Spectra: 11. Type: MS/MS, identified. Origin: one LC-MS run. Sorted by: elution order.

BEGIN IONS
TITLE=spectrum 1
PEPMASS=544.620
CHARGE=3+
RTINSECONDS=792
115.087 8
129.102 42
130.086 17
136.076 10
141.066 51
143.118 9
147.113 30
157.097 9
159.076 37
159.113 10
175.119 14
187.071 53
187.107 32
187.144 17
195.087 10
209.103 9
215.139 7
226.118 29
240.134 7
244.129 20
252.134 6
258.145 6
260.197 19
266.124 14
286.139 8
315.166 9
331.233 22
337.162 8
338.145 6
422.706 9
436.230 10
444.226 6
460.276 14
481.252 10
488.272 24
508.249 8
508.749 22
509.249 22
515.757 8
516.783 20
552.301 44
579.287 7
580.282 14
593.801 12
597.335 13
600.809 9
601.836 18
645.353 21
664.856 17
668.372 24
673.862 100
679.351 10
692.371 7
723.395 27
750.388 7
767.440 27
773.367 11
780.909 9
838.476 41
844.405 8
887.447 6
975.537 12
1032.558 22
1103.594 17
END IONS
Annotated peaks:
y1 +K	147.113
y2 +L	260.197
y3 +A	331.233
y4 +E	460.276
y5 +H	597.335
y6 +A	668.372
y7 +V	767.440
y8 +A	838.476
y9 +H	975.537
y9^2	488.272
y10 +G	1032.558
y10^2	516.783
y11 +A	1103.594
y11^2	552.301
y12^2 +V	601.836
y13^2 +S	645.353
y14^2 +G	673.862
y15^2 +V	723.395
y16^2 +D	780.909
b2 +AD	187.071
b3 +V	286.139
y1-H2O	129.102
y1-NH3	130.086
y14-H2O^2	664.856
a2	159.076
a3	258.145
int VG	157.097
int SV-CO	159.113
int SV	187.107
int GH	195.087
int HA	209.103
int VGS-H2O	226.118
int VGS	244.129
int AGH	266.124
int GSVA	315.166
int AGHA	337.162
int AHE	338.145
Top hit: ADVGSVAGHAVAHEALK (prob. 99%)
Bonds covered: 16 of 16; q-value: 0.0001

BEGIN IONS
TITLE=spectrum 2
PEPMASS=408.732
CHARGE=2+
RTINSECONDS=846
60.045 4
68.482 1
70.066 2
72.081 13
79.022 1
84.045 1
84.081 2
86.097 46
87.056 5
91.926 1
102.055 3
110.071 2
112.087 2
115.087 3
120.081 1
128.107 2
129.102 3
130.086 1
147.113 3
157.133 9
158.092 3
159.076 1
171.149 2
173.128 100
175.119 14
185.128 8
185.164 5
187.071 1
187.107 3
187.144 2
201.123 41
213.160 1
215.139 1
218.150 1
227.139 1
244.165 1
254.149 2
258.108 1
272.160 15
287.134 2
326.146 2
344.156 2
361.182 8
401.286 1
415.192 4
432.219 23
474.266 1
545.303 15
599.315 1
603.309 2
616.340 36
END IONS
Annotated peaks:
y1 +R	175.119
y3 +GE	361.182
y4 +A	432.219
y5 +L	545.303
y6 +A	616.340
b2 +SL	201.123
b3 +A	272.160
y1-NH3	158.092
y2-NH3	287.134
y3-NH3	344.156
y4-NH3	415.192
y6-NH3	599.315
b3-H2O	254.149
a1	60.045
a2	173.128
a3	244.165
int LA-CO	157.133
int GE-CO	159.076
int LA	185.128
int GE	187.071
int AGE	258.108
imm. E-H2O	84.045
imm. L/I	86.097
imm. E	102.055
imm. R-NH3	112.087
Top hit: SLALAGER (prob. 99%)
Bonds covered: 5 of 7; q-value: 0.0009

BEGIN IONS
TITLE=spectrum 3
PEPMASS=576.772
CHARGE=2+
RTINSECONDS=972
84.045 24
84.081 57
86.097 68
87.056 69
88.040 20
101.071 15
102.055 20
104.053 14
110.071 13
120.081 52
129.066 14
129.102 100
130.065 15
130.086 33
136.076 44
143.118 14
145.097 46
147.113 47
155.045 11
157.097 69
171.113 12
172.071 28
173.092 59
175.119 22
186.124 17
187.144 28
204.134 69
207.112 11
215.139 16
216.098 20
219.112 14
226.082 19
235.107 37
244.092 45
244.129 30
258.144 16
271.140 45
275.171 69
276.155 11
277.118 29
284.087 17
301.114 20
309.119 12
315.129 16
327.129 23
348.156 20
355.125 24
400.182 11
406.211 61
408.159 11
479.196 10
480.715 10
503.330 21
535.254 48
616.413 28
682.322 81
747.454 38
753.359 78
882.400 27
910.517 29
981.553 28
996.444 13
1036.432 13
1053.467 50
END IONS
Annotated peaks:
y1 +K	147.113
y2 +G	204.134
y3 +A	275.171
y4 +M	406.211
y5 +E	535.254
y6 +F	682.322
y7 +A	753.359
y8 +E	882.400
y9 +N	996.444
y10 +G	1053.467
b2 +VG	157.097
b3 +N	271.140
b4 +E	400.182
y1-NH3	130.086
y2-H2O	186.124
y3-NH3	258.144
y10-NH3	1036.432
a2	129.102
int AG-CO	101.071
int AG	129.066
int GN	172.071
int NE-CO	216.098
int AF	219.112
int NE-H2O	226.082
int NE	244.092
int FE	277.118
int GNE	301.114
int NEA	315.129
int EAF	348.156
int FEM	408.159
int AFEM	479.196
imm. E-H2O	84.045
imm. K-NH3	84.081
imm. N	87.056
imm. E	102.055
imm. M	104.053
imm. F	120.081
Top hit: VGNEAFEMAGK (prob. 99%)
Bonds covered: 10 of 10; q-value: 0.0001
Apparently also in the isolation window: TAAYMISIKR [z=2] - b2 173.092, y1 175.119, b3 244.129, y4 503.330, y5 616.413, y6 747.454, y7 910.517, y8 981.553

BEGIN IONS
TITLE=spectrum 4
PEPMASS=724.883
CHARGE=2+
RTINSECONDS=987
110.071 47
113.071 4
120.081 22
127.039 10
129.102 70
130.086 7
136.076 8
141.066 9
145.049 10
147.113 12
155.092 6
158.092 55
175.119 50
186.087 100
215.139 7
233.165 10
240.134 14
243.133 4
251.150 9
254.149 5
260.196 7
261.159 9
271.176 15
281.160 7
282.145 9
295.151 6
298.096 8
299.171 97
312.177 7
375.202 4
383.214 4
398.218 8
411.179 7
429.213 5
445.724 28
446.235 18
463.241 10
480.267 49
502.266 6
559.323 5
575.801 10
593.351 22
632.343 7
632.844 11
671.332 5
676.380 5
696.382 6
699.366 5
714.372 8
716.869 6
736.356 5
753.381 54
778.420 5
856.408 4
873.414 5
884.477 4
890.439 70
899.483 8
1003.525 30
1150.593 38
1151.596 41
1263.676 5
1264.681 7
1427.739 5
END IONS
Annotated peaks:
y1 +R	175.119
y2 +H	312.177
y3 +A	383.214
y4 +P	480.267
y5 +L	593.351
y6 +C[Carbamidomethyl]	753.381
y7 +H	890.439
y7^2	445.724
y8 +L	1003.525
y8^2	502.266
y9 +F	1150.593
y9^2	575.801
y10 +I	1263.676
y10^2	632.343
b2 +NA	186.087
b3 +I	299.171
b4 +F	446.235
b5 +L	559.323
b6 +H	696.382
b7 +C[Carbamidomethyl]	856.408
y2-NH3	295.151
y4-NH3	463.241
y6-NH3	736.356
y7-NH3	873.414
b3-H2O	281.160
b3-NH3	282.145
b4-NH3	429.213
a2	158.092
a3	271.176
int IF-CO	233.165
int LH	251.150
int IF	261.159
int HC[Carbamidomethyl]	298.096
int FLH	398.218
int LHC[Carbamidomethyl]	411.179
imm. H	110.071
imm. F	120.081
y10^2 13C	632.844
y9 13C	1151.596
y10 13C	1264.681
Top hit: NAIFLHC[Carbamidomethyl]LPAHR (prob. 99%)
Bonds covered: 10 of 11; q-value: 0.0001

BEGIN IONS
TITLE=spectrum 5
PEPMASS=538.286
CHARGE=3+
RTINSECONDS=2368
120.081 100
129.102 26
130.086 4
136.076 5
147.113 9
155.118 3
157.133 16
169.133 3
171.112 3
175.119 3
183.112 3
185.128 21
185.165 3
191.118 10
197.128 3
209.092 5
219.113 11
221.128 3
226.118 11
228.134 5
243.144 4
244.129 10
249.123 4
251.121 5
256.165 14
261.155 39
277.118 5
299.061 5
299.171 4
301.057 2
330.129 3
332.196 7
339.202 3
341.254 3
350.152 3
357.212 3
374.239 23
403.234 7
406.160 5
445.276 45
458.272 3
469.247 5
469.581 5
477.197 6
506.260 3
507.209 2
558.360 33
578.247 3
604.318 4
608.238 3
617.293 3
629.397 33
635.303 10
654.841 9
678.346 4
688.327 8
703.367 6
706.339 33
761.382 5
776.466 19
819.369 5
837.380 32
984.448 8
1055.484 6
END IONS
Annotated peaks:
y1 +K	147.113
y2 +N	261.155
y3 +L	374.239
y4 +A	445.276
y5 +L	558.360
y6 +A	629.397
y7 +F	776.466
b4	506.260
b5 +E	635.303
b6 +A	706.339
b7 +M	837.380
b8 +F	984.448
b9 +A	1055.484
y1-H2O	129.102
y1-NH3	130.086
y2-H2O	243.144
y2-NH3	244.129
y3-NH3	357.212
b5-H2O	617.293
b6-H2O	688.327
b7-H2O	819.369
a6	678.346
int AL-CO	157.133
int AL	185.128
int FA-CO	191.118
int FA	219.113
int TF-CO	221.128
int LN	228.134
int TF	249.123
int ALA	256.165
int FE	277.118
int ALN	299.171
int EEA	330.129
int FAL	332.196
int AMF	350.152
int FALA	403.234
int FEE	406.160
int FEEA	477.197
int TFEE	507.209
imm. F	120.081
Top hit: KTFEEAMFALALNK (prob. 99%)
Bonds covered: 10 of 13; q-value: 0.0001

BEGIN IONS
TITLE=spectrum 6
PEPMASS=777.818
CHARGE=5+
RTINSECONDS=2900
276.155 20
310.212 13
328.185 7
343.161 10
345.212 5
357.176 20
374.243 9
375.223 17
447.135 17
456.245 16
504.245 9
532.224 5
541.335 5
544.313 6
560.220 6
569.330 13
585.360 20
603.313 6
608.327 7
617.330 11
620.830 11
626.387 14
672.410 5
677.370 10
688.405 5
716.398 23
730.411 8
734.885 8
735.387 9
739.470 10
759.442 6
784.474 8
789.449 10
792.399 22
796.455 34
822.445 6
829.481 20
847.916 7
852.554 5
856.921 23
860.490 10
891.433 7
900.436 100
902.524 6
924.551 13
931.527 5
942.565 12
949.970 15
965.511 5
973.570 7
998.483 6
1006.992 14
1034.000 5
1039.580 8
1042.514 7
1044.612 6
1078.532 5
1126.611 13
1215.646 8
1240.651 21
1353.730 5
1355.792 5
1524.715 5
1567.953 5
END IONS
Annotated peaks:
y2 +EK	276.155
y3 +V	375.223
y5 +PL	585.360
y7 +PN	796.455
y8 +K	924.551
y9 +D	1039.580
y10 +S	1126.611
y11 +N	1240.651
y11^2	620.830
y12 +I	1353.730
y12^2	677.370
y13^2 +D	734.885
y14^2 +D	792.399
y15^2 +E	856.921
y16^2 +S	900.436
y17^2 +V	949.970
y18^2 +N	1006.992
y19^2 +A	1042.514
y33^5	735.387
b3 +IVD	328.185
b4 +Q	456.245
b5 +L	569.330
b6 +F	716.398
b7 +L	829.481
b8 +L	942.565
b12	1355.792
b14 +VL	1567.953
b14^2	784.474
y15-H2O^2	847.916
y16-H2O^2	891.433
y18-NH3^2	998.483
y19-NH3^2	1034.000
a5	541.335
a6	688.405
int PVL	310.212
int VDQ	343.161
int DQL	357.176
int LFL	374.243
int SEDD	447.135
int DQLF	504.245
int PVLYA	544.313
Top hit: IVDQLFLLTSKPVLYAANVSEDDINSDKPNPLVEK (prob. 99%)
Bonds covered: 25 of 34; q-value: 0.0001

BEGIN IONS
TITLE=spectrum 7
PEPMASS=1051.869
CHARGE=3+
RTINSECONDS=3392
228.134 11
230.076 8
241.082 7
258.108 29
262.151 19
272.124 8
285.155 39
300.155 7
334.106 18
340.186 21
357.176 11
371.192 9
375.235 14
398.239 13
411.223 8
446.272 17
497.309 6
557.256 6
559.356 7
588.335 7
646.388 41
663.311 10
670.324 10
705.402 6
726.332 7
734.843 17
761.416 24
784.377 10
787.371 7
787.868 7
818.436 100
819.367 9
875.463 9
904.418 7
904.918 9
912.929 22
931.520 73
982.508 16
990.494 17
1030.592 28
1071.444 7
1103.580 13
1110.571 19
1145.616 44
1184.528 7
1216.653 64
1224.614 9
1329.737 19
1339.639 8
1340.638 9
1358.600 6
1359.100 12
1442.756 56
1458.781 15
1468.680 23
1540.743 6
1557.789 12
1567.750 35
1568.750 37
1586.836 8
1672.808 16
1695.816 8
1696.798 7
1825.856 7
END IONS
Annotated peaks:
y2 +SR	262.151
y3 +L	375.235
y4 +A	446.272
y5 +L	559.356
y6 +S	646.388
y7 +D	761.416
y8 +G	818.436
y9 +I	931.520
y10 +V	1030.592
y11 +D	1145.616
y12 +A	1216.653
y13 +I	1329.737
y14 +E	1458.781
y15 +Q	1586.836
b3 +NAV	285.155
b4 +I	398.239
b5 +V	497.309
b7 +AH	705.402
b9 +NY	982.508
b10 +Q	1110.571
b11 +N	1224.614
b12 +D	1339.639
b12^2	670.324
b13 +E	1468.680
b13^2	734.843
b14 +V	1567.750
b14^2	784.377
b15 +Q	1695.816
b16^2 +E	912.929
b13-NH3^2	726.332
b16-NH3^2	904.418
int VQ	228.134
int ND	230.076
int QE	258.108
int IAD	300.155
int EVQ	357.176
int QEI	371.192
b16-NH3^2 13C	904.918
b12 13C	1340.638
b14 13C	1568.750
Top hit: NAVIVAHNYQNDEVQEIADVIGDSLALSR (prob. 99%)
Bonds covered: 23 of 28; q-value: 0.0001

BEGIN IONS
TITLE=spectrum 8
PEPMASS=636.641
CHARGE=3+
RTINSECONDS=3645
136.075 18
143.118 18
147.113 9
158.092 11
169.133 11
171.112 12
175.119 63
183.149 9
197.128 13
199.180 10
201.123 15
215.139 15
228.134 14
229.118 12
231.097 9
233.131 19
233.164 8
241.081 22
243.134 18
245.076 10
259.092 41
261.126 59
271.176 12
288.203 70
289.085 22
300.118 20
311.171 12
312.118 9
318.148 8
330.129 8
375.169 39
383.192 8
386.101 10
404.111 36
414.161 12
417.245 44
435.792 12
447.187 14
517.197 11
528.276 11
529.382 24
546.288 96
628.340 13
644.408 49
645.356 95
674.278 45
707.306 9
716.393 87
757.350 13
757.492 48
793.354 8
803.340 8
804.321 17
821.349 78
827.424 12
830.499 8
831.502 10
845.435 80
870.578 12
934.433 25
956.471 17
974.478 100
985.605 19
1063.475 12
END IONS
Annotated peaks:
y1 +R	175.119
y2 +I	288.203
y3 +E	417.245
y4 +E	546.288
y5 +V	645.356
y6 +A	716.393
y7 +E	845.435
y8 +E	974.478
b2 +M[Oxidation]L	261.126
b3 +N	375.169
b6 +PSD	674.278
b7 +F	821.349
b8 +I	934.433
b9 +E	1063.475
y1-NH3	158.092
y2-NH3	271.176
y4-H2O	528.276
y7-H2O	827.424
y8-H2O	956.471
b2-CH4SO	197.128
b3-CH4SO	311.171
b7-CH4SO	757.350
b7-H2O	803.340
b7-NH3	804.321
a2	233.131
a7	793.354
int AV-CO	143.118
int AV	171.112
int VE-CO	201.123
int IE-CO	215.139
int LN	228.134
int VE	229.118
int EE-CO	231.097
int EE-H2O	241.081
int IE	243.134
int EE	259.092
int PSD	300.118
int EEA-H2O	312.118
int EEA	330.129
int NPSD	414.161
int PSDF	447.187
Top hit: M[Oxidation]LNPSDFIEEAVEEIR (prob. 99%)
Bonds covered: 12 of 15; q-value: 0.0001

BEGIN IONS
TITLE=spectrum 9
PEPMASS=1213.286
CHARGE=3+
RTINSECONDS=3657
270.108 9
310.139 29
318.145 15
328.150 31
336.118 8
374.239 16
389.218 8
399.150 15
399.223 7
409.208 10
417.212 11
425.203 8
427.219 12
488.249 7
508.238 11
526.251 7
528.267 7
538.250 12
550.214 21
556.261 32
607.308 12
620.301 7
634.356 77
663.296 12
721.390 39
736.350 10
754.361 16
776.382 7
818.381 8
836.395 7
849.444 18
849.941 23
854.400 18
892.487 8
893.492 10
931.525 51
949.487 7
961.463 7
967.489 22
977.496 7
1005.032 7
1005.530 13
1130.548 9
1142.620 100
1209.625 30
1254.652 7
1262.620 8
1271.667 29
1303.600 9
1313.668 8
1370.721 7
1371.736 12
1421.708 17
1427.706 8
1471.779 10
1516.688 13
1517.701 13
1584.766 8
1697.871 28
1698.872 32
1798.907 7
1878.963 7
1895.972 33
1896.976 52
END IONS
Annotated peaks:
y4	374.239
y6 +PY	634.356
y7 +S	721.390
y9 +PL	931.525
y11 +PN	1142.620
y12 +E	1271.667
y13 +V	1370.721
y14 +T	1471.779
y16 +PE	1697.871
y16^2	849.444
y17 +T	1798.907
y18 +P	1895.972
y19^2 +L	1005.032
y24^2	1254.652
b9	854.400
b10 +I	967.489
b11 +Y	1130.548
b15	1516.688
y18-NH3	1878.963
b9-H2O	836.395
b10-H2O	949.487
int TPE-H2O	310.139
int PYG	318.145
int TPE	328.150
int YGD	336.118
int PYGV	417.212
int PTPE	425.203
int PETV	427.219
int PYGVA	488.249
int PTPET	526.251
int PETVE	556.261
y16^2 13C	849.941
y19^2 13C	1005.530
y13 13C	1371.736
b15 13C	1517.701
y16 13C	1698.872
y18 13C	1896.976
Top hit: FVFSSTGGAIYGDVDILPTPETVEPNPLSPYGVAK (prob. 90%)
Bonds covered: 16 of 34; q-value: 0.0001

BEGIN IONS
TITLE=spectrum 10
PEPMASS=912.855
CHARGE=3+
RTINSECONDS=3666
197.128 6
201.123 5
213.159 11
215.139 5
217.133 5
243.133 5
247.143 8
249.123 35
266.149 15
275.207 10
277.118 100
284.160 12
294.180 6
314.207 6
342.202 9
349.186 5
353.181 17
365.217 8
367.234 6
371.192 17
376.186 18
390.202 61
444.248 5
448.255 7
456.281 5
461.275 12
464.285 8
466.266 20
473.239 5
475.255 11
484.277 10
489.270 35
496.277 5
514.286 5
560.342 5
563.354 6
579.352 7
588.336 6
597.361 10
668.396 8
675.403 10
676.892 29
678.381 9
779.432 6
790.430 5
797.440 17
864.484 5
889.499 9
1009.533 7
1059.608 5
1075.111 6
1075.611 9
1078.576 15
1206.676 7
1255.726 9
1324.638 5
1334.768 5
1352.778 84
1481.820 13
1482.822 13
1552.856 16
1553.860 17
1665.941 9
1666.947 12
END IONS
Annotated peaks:
y2 +KK	275.207
y6	675.403
y7 +D	790.430
y8 +V	889.499
y10 +AV	1059.608
y13 +PPV	1352.778
y13^2	676.892
y15 +AE	1552.856
y16 +L	1665.941
y21^2	1075.111
b2 +FE	277.118
b3 +I	390.202
b4 +V	489.270
b5 +V	588.336
b12	1255.726
b14 +EP	1481.820
y13-H2O	1334.768
a2	249.123
a4	461.275
a5	560.342
int VP	197.128
int SI	201.123
int IV	213.159
int EI-CO	215.139
int EI	243.133
int VPS-H2O	266.149
int VPS	284.160
int PPV	294.180
int SIL	314.207
int EIV	342.202
int PPVA	365.217
int PVAV	367.234
int PSVS	371.192
int PPVAV	464.285
int PSVSI	484.277
int PPVAVV	563.354
int PSVSIL	597.361
y21^2 13C	1075.611
b14 13C	1482.822
y15 13C	1553.860
y16 13C	1666.947
Top hit: FEIVVPSVSILAEPPVAVVDSVVDKK (prob. 99%)
Bonds covered: 14 of 25; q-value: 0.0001

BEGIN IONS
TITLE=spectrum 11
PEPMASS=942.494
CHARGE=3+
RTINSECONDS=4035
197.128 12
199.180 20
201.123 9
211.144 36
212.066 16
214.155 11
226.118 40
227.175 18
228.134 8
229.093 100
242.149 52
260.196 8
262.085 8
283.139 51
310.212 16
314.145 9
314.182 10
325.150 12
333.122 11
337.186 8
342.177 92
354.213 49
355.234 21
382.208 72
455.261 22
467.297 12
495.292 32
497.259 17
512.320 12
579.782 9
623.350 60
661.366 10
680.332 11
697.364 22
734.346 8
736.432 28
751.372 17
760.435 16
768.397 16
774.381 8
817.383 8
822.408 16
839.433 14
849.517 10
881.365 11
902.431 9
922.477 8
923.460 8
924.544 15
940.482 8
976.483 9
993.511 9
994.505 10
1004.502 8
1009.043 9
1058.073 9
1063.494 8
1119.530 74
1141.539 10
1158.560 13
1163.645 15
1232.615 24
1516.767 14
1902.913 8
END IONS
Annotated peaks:
y9	924.544
b2 +NN	229.093
b3 +I	342.177
b4 +L	455.261
b6 +NQ	697.364
b7 +A	768.397
b8 +A	839.433
b9 +T	940.482
b11 +AM[Oxidation]	1158.560
b2-NH3	212.066
b3-NH3	325.150
b6-NH3	680.332
b7-NH3	751.372
b8-NH3	822.408
b9-H2O	922.477
b9-NH3	923.460
b10-H2O	993.511
b11-NH3	1141.539
a3	314.182
int PQG	283.139
int NQA	314.145
int ANM[Oxidation]	333.122
int LQL	355.234
int VPQG	382.208
int PQGVL	495.292
int PQGVLQ	623.350
Top hit: NNILNQAATAM[Oxidation]LAQANM[Oxidation]VPQGVLQLLG (prob. 90%)
Bonds covered: 9 of 26; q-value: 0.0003

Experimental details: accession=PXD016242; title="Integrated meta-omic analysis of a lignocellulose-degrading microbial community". Digestion enzyme: trypsin. Run on Q Exactive, fragmented with HCD.